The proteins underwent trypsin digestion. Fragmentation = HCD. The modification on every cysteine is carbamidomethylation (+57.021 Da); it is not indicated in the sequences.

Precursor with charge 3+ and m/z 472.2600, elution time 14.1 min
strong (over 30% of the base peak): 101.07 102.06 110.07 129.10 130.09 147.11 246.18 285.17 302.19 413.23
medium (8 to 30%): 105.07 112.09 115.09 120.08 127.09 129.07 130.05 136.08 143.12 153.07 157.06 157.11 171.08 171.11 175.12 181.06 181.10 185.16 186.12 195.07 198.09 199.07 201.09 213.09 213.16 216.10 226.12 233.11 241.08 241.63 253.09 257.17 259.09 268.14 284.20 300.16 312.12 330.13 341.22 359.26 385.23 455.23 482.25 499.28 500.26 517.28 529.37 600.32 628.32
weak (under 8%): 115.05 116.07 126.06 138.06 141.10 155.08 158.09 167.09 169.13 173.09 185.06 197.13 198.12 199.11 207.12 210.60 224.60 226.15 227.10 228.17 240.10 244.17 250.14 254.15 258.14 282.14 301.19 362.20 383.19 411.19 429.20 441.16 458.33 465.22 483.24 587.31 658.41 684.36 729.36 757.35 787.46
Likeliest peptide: RQQSQEEAVIVK
Confidence: very high, 99%
Close rivals: n/a
Monoisotopic mass: 1413.7576 Da
Mass error: +0.4 ppm
Share of listed intensity explained: 50%
Bond coverage: 10 of 11
Observed mass: 1413.758 Da
Order taken from the database: R1-Q2
Identified fragments:
imm. Q	101.07
imm. E	102.06
imm. R-NH3	112.09
y1-H2O	129.10
y1-NH3	130.09
y1	147.11
b3(2+)	207.12
y2-H2O	228.17
b4-H2O(2+)	241.63
y2	246.18
a2	257.17
b2-NH3	268.14
internal-EAV-H2O	282.14
internal-AVI	284.20
b2	285.17
internal-EAV	300.16
internal-EEA-H2O	312.12
internal-EEA	330.13
y3	359.26
a3	385.23
b3	413.23
internal-EEAV	429.20
y4	458.33
b4-H2O	482.25
b4	500.26
y5	529.37
a5	600.32
b5	628.32
y6	658.41
a6	729.36
b6	757.35
y7	787.46